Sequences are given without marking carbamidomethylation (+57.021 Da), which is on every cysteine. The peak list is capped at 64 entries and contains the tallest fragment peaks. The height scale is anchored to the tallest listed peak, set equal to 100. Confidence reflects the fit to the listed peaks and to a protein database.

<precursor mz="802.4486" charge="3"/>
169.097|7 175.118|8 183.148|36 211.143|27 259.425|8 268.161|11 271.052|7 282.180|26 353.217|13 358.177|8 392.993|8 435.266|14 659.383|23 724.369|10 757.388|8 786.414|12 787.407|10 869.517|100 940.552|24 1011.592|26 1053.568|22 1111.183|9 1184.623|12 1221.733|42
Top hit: KLVDIGCPAVMPLAAPIGSGLGIR, probability 0.90
Mods: only the fixed ones
Share of listed intensity explained: 83%
Bonds covered: 8 of 23
Protein match: Thiazole synthase (thiG, A0A0K2GH65)
Stretches of unproven order: K1-C7, P8-V10, P12-L13, P16-I17, G18-I23
Marked peaks:
169.097 → PA internal
175.118 → y1
183.148 → PL-CO internal
211.143 → PL internal
282.180 → PLA internal
353.217 → PLAA internal
435.266 → y9++
659.383 → y7
786.414 → b7
869.517 → y9
940.552 → y10
1011.592 → y11
1053.568 → b10
1184.623 → b11
1221.733 → y13

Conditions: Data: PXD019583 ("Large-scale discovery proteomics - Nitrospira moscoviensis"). This sample is of Nitrospira moscoviensis origin. Sample details: run type: fraction series; strain: M-1; genome: NZ_CP011801.1; material: cells; medium: NOB mineral salts medium with nitrite; setting: membrane bioreactor, steady state; extract: soluble protein fraction, high pH reversed-phase fractionated; fraction: high pH fraction 7. Digestion of the proteins employed trypsin. Spectra from Q Exactive.